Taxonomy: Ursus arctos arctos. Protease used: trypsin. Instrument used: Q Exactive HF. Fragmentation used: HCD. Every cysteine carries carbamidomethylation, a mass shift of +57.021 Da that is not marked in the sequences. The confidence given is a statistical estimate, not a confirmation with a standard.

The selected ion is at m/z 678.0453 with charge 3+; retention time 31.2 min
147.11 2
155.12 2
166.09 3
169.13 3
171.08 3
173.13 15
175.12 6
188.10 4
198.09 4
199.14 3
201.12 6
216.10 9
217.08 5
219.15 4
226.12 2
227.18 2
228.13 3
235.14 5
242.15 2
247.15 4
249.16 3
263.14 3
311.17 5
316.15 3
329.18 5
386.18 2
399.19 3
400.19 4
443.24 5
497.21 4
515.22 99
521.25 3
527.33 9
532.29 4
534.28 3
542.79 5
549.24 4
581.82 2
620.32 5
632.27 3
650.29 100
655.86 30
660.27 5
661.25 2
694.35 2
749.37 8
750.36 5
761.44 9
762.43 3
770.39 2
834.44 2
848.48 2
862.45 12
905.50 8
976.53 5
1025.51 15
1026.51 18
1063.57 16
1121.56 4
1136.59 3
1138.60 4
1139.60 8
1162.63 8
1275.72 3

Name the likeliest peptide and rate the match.
SISEVQLLVSAGSPHPAIAR
Match probability: 0.99

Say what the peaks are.
- a2, 173.13
- y1, 175.12
- b2, 201.12
- b4-H2O, 399.19
- y5, 527.33
- y11^2, 532.29
- y12^2, 581.82
- y7, 761.44
- y8, 848.48
- y9, 905.50
- y10, 976.53
- y11, 1063.57
- y12, 1162.63
- y13, 1275.72

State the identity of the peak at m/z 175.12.
m/z 175.12 is y1: the last residue (R), charge 1+.

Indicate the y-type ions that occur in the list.
y1, y5, y7, y8, y9, y10, y11, y12 and y13.